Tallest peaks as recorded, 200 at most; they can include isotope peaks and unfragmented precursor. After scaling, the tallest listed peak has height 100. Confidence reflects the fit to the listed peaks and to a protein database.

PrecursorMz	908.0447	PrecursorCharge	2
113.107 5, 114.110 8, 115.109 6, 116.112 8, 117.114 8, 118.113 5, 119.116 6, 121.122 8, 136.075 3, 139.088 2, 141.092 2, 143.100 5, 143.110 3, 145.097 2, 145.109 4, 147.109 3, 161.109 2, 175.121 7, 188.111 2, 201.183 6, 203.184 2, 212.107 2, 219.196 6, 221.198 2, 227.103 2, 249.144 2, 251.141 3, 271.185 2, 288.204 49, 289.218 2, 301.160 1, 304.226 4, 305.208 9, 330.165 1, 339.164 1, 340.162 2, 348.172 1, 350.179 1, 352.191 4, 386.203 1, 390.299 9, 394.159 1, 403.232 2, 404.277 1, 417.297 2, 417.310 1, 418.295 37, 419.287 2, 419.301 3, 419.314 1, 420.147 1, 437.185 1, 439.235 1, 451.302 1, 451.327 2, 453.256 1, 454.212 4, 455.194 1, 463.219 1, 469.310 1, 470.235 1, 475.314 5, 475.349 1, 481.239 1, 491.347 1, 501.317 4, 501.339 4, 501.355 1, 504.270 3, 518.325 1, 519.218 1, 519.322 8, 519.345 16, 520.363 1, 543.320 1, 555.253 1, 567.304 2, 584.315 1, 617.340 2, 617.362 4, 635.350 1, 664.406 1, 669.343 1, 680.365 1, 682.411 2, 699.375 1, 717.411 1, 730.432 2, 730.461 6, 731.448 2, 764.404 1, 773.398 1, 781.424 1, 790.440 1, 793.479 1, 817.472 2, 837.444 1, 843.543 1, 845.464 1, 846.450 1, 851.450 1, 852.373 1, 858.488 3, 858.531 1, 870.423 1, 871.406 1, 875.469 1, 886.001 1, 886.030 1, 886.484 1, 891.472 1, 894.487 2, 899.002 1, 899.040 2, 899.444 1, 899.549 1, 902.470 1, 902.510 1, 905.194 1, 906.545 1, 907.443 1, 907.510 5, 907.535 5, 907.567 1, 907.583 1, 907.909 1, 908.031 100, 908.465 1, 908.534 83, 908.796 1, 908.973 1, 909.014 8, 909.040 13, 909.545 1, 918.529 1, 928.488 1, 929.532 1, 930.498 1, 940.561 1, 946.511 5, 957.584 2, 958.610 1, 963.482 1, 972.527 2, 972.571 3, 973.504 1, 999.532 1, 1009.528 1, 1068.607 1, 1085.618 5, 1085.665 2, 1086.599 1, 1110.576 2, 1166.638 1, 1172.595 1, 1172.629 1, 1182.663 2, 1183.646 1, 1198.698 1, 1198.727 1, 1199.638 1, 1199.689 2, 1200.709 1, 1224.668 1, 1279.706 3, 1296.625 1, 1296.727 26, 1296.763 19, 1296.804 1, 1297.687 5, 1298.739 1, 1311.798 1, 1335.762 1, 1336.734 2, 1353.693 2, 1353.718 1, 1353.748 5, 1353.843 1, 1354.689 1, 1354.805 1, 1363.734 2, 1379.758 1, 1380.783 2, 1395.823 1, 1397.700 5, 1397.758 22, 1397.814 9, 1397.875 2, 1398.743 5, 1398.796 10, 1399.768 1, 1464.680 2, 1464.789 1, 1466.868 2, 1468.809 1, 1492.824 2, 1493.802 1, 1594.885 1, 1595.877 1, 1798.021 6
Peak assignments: y_1 +R = 175.12; y_2 +I = 288.20; y_3 +D = 403.23; y_4 +T = 504.27; y_5 +L = 617.36; y_7 +II = 843.54; y_8 +N = 957.58; y_9²⁺ +Q = 543.32; y_10 +N = 1199.69; y_11 +P = 1296.73; y_12 +T = 1397.76; b_1 +(itraq8)-I = 418.30; b_2 +T = 519.35; b_4 +PN = 730.43; b_5 +Q = 858.49; b_6 +N = 972.53; b_7 +I = 1085.62; b_8 +I = 1198.70; b_9 +L = 1311.80; y_3-NH3 = 386.20; y_8-NH3 = 940.56; y_10-NH3 = 1182.66; y_11-NH3 = 1279.71; y_12-H2O = 1379.76; b_2-H2O = 501.34; b_7-NH3 = 1068.61; b_10-NH3 = 1395.82; a_1 = 390.30; a_2 = 491.35; parent-H2O²⁺ = 899.04; parent²⁺ = 908.03; internal-LTD = 330.17; internal-PNQ = 340.16; internal-NQNI = 470.24; reporter = 113.11; reporter = 114.11; reporter = 115.11; reporter = 116.11; reporter = 117.11; reporter = 118.11; reporter = 119.12; reporter = 121.12; b_1 iso1 = 419.30; parent-H2O²⁺ iso1 = 899.55; parent²⁺ iso1 = 908.53
Top candidate: (itraq8)-ITPNQNIILTDIR [99%]
Molecular formula: C73[13C]7H139N22[15N]O24
Intensity explained: 57%
Protein: Sulfite reductase [ferredoxin], chloroplastic (Ahy_B03g067018, A0A445A5G2)
Species: Arachis hypogaea
Measured neutral mass: 1814.075 Da
Order taken from the database: none

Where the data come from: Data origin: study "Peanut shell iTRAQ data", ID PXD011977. The sample analysed here came from Arachis hypogaea. Sample conditions: run type: fraction series; material: shell; extract: high-pH reversed-phase peptide fraction; itraq channels: mixed treatment conditions. Enzyme used for proteolysis: trypsin. Spectra were acquired on TripleTOF 5600.